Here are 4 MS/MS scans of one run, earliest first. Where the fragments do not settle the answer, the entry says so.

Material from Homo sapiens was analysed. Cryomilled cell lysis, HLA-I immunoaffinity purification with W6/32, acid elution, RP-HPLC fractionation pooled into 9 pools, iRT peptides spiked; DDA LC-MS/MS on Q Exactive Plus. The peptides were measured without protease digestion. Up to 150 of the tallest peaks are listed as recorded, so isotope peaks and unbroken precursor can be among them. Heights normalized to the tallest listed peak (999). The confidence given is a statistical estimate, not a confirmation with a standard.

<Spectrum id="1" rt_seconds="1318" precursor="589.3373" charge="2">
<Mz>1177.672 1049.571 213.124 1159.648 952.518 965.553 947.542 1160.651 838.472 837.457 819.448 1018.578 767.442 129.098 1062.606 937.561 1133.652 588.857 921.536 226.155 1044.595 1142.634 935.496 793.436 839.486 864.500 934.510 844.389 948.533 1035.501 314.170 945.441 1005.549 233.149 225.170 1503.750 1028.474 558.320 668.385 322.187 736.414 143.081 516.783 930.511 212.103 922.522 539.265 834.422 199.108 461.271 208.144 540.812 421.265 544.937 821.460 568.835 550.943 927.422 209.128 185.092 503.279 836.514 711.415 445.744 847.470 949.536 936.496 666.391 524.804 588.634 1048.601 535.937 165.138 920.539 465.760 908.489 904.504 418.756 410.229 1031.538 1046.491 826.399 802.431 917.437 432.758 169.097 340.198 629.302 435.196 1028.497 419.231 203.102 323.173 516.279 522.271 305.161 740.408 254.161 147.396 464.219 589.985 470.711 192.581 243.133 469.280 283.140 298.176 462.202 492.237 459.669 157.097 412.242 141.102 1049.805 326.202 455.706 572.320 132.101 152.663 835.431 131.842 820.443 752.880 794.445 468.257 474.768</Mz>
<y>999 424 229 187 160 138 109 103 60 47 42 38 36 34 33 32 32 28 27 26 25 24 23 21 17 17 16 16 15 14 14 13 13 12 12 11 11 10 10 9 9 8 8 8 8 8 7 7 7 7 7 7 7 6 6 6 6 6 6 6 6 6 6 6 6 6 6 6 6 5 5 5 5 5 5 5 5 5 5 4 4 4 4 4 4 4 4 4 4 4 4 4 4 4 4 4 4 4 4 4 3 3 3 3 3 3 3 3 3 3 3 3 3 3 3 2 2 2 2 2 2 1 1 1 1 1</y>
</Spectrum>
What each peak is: int TP 199.108, b2-H2O 208.144, b2-NH3 209.128, int PN 212.103, y2 213.124, b2 226.155, int RP 254.161, int PNA 283.140, int PVT 298.176, y3 314.170, b3-H2O 322.187, b3-NH3 323.173, b3 340.198, b8++ 432.758, y9-NH3++ 468.257, b9-NH3++ 474.768, y10-H2O++ 516.279, y10-NH3++ 516.783, y6 666.391, b6 668.385, y7 767.442, y8-NH3 821.460, a8 836.514, y8 838.472, b8-NH3 847.470, b8 864.500, y9-H2O 934.510, y9-NH3 935.496, y9-NH3 isotope 936.496, a9 937.561, b9-H2O 947.542, b9-NH3 948.533, b9-NH3 isotope 949.536, y9 952.518, b9 965.553, b10-H2O 1044.595, y10 1049.571, b10 1062.606, prec 1177.672
Leading candidate: KPNATRPVTPP, 0.99

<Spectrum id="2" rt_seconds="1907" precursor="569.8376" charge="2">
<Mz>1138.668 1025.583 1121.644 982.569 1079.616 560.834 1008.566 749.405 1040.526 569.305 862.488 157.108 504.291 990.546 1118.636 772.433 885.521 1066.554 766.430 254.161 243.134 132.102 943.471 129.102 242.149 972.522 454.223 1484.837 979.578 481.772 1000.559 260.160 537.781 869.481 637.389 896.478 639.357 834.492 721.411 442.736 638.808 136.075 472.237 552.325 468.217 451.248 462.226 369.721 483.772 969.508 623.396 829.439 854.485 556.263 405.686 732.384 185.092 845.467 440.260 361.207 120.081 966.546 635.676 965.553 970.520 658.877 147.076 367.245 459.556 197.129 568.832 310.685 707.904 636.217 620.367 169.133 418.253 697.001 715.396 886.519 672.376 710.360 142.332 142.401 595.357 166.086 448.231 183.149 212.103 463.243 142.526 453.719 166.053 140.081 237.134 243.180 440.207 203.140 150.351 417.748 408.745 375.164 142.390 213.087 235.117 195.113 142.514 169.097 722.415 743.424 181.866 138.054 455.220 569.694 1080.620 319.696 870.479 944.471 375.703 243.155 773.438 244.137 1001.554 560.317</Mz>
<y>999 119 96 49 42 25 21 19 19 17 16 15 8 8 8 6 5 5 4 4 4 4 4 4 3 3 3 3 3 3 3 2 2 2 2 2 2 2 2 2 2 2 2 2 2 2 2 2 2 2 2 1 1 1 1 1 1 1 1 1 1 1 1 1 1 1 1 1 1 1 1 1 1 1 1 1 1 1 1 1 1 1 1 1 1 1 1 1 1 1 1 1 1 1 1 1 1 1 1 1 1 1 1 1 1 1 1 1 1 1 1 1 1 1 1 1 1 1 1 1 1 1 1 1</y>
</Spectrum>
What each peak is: y1 132.102, b2-NH3 237.134, y2-H2O 242.149, y2-NH3 243.134, y2-H2O isotope 243.155, y2-NH3 isotope 244.137, b2 254.161, y2 260.160, b6-NH3++ 310.685, b3 367.245, b8++ 440.260, b9++ 504.291, prec-H2O++ 560.834, b6-NH3 620.367, b6 637.389, y6 715.396, b7-NH3 749.405, b7 766.430, y7 772.433, y7 isotope 773.438, b8-NH3 862.488, y8 885.521, y8 isotope 886.519, y9-NH3 965.553, y9 982.569, b9-NH3 990.546, prec 1138.668
Leading candidate: RPLGGRELQL, 0.60 or something else, 0.40

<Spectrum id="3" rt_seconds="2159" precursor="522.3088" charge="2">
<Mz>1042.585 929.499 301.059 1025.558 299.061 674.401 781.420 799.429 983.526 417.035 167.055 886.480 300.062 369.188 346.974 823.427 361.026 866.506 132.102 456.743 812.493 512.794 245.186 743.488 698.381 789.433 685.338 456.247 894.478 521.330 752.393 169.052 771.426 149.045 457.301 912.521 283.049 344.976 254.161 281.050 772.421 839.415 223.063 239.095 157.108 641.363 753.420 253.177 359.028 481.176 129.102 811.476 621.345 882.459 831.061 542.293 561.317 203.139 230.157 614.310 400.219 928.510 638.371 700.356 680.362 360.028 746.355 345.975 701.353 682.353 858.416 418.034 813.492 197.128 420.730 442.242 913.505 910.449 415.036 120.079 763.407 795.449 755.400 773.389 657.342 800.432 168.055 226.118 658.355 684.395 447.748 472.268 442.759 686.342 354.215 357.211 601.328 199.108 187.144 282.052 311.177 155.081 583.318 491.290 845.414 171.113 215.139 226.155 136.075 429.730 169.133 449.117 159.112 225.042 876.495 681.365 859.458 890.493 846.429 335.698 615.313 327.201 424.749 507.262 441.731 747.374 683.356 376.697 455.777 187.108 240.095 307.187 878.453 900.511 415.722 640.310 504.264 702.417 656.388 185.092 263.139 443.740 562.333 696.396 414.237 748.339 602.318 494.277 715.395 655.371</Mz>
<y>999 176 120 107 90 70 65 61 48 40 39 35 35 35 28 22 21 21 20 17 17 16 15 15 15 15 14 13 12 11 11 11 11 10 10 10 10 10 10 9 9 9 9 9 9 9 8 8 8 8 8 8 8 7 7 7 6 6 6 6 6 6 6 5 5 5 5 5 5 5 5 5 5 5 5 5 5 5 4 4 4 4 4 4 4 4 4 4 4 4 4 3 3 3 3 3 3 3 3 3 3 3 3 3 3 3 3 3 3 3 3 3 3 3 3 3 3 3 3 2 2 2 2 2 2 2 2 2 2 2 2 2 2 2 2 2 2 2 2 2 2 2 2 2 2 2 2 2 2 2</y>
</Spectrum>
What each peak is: y1 132.102, a2 171.113, b2 199.108, y2 245.186, b5-NH3++ 263.139, b3 327.201, b8++ 400.219, b4 414.237, b9-H2O++ 447.748, b5 542.293, b6 641.363, b7-H2O 680.362, b7-H2O isotope 681.365, b7 698.381, b8-H2O 781.420, b8 799.429, b8 isotope 800.432, b9 912.521
Leading candidate: TPKSQVGTLL, 0.90
Likely co-fragmented peptide: RPDLRMAAI [z=2] - y2 203.139, b2 254.161, b3 369.188, y5 561.317, b5 638.371, y6 674.401, y7 789.433, y8 886.480

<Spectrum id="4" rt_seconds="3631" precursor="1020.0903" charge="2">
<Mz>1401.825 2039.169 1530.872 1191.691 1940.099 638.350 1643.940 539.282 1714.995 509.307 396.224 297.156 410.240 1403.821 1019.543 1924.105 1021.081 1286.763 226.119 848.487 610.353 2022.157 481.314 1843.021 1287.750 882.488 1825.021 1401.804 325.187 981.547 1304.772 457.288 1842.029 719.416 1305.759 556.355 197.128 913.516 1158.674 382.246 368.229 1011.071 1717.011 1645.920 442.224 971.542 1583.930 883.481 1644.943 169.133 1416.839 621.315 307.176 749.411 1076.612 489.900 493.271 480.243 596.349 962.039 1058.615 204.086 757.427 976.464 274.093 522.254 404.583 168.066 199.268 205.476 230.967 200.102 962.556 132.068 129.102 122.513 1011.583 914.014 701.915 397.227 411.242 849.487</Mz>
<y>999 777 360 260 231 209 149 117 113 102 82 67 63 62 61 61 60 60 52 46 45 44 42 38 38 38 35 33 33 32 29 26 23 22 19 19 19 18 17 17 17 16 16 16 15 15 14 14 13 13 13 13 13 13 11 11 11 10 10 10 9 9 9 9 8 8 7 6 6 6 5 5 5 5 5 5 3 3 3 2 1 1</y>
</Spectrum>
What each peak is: a2 169.133, b2 197.128, int QA 200.102, int PQ 226.119, int PQA 297.156, b3-H2O 307.176, b3 325.187, a4 368.229, b4 396.224, b4 isotope 397.227, int PQAL 410.240, int PQAL isotope 411.242, y4 457.288, a5 481.314, b5 509.307, int IVYY 539.282, y5 556.355, y10++ 596.349, a6 610.353, b6 638.350, y6 719.416, y13-NH3++ 757.427, b8 848.487, b8 isotope 849.487, y7 882.488, y16-NH3++ 913.516, y16-NH3++ isotope 914.014, y17-NH3++ 962.039, b17++ 962.556, y8 981.547, b10 1058.615, y10 1191.691, y11-NH3 1287.750, y11 1304.772, y12 1401.825, y13 1530.872, y14 1643.940, y14 isotope 1644.943, y15 1714.995, y16-H2O 1825.021, b17 1924.105, y17 1940.099, prec 2039.169
Leading candidate: VPQALEPLPIVYYVGRKP, 0.99